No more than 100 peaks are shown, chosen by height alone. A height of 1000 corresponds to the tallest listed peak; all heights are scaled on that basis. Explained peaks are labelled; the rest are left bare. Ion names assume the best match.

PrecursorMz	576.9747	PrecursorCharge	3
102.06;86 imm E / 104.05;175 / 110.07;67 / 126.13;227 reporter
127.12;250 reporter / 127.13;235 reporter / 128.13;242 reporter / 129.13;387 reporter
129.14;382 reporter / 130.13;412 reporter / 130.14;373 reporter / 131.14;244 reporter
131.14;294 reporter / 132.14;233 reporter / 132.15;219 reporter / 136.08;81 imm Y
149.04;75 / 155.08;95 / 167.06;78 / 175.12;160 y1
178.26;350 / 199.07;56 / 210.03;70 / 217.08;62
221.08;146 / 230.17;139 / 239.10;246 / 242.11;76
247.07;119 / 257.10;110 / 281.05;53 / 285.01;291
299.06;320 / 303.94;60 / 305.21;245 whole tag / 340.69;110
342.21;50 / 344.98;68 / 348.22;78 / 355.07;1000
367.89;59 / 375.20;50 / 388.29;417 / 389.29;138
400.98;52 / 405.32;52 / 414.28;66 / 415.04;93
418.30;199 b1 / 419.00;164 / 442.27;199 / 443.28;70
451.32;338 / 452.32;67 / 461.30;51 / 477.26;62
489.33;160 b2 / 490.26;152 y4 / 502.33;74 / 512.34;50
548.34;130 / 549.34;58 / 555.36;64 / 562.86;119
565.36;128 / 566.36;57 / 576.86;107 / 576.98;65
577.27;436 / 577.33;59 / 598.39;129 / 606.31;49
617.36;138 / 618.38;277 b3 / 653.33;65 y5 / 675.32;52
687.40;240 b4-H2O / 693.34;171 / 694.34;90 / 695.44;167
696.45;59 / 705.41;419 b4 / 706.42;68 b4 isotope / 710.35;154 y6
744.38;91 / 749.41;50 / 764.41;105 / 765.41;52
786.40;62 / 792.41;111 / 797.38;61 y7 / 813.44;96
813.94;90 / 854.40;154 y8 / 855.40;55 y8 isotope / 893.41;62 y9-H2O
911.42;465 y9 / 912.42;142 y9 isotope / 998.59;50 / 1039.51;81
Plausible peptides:
1. (tmtpro)-IAESLGGSGYSVER (secure)
Calculated monoisotopic mass: 1727.9015 Da
Precursor error: +0.5 ppm
Protein's organism: Mus musculus

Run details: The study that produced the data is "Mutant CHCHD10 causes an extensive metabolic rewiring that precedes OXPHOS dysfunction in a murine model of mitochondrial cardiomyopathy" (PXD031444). Species sampled: Mus musculus. Sample conditions: material: heart. Cleaved with trypsin. Instrument: Orbitrap Fusion Lumos; fragmentation: HCD.